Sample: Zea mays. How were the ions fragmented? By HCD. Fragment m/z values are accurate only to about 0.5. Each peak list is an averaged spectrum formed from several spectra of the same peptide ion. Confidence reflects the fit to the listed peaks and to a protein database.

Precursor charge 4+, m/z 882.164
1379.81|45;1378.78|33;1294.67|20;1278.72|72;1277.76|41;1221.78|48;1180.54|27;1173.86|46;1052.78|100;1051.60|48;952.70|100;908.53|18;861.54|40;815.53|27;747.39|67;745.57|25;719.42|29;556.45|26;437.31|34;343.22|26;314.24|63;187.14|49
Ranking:
#1 IPDEEYIC(cam)C(cam)LEEAEM(ox)VRPGEHVTILTYSR	60%
Peak identities: {"1052.78": "y18^2+", "1173.86": "y20^2+", "747.39": "b6", "1180.54": "b9", "437.31": "b4-H2O", "1278.72": "b21-H2O^2+", "1378.78": "b23-H2O^2+", "556.45": "a5", "719.42": "a6", "952.70": "y8 or y16^2+"}